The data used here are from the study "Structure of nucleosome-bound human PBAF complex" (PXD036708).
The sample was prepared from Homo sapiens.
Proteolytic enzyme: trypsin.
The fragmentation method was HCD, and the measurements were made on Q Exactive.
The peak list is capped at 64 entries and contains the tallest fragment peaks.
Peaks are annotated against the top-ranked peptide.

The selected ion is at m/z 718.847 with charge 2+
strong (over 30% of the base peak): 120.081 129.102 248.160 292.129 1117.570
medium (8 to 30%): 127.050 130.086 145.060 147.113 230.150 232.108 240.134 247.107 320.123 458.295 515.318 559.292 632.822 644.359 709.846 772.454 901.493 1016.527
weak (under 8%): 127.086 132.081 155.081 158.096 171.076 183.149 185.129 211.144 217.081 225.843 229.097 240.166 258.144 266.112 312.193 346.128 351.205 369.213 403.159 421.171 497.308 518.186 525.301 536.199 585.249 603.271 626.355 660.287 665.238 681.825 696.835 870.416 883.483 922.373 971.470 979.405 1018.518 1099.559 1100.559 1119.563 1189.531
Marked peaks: a2 (292.129), imm(F) (120.081), y2 (248.160), y1-18 (129.102), y10 (1117.570), y1 (147.113), b2 (320.123), y5 (515.318), a1 (145.060), y11^2 (632.822), y9 (1016.527), y1-17 (130.086), y6 (644.359), y10^2 (559.292), y8 (901.493), y7 (772.454), y2-18 (230.150), y4 (458.295), p-18^2 (709.846), internal EK-18 (240.134), internal PI-28 (183.149), internal GP (155.081), y6-18 (626.355), b8 (979.405), internal GP-28 (127.086), b4 (536.199), internal GPIT (369.213), b3 (421.171), b4-18 (518.186), b7 (922.373), internal TD (217.081), b3-18 (403.159), y10-17 (1100.559), y5-18 (497.308), y10-18 (1099.559), b10 (1189.531), y8-18 (883.483), internal PIT (312.193), internal EK (258.144), internal PI (211.144), b5 (665.238)
Possible identities:
#1 [Carbamidomethyl]-DFTDEKEGPITK (0.70)
#2 D[Carbamidomethyl]FTDEKEGPITK (0.20)
Positional isomers that this scan does not fully resolve.
Source protein: AT-rich interactive domain-containing protein 2 (ARID2, Q68CP9) | Location: 1755-1766 | Organism: Homo sapiens